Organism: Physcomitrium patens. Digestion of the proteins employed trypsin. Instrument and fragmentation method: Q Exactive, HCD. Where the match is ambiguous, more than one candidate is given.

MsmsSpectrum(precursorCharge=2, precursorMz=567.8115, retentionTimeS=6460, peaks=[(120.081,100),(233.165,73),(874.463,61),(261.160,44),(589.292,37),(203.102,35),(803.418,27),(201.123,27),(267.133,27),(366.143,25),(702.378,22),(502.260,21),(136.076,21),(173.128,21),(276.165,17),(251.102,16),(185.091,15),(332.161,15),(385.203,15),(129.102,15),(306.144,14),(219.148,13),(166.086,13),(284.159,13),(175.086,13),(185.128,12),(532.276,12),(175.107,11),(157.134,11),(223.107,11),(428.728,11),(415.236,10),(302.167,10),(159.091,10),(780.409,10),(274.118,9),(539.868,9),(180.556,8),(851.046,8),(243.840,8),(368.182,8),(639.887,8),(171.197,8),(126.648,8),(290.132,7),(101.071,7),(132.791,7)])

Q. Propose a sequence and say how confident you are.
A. FLATISPETR - 0.99

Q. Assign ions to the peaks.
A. [(120.08, "imm(F)"), (233.17, "a2"), (874.46, "y8"), (261.16, "b2"), (589.29, "y5"), (803.42, "y7"), (201.12, "internal-IS"), (702.38, "y6"), (502.26, "y4"), (173.13, "internal-IS-CO"), (276.17, "y2"), (185.09, "internal-SP"), (284.16, "internal-TIS-H2O"), (185.13, "internal-LA"), (157.13, "internal-LA-CO"), (428.73, "y8-H2O++"), (415.24, "b4-H2O"), (302.17, "internal-TIS")]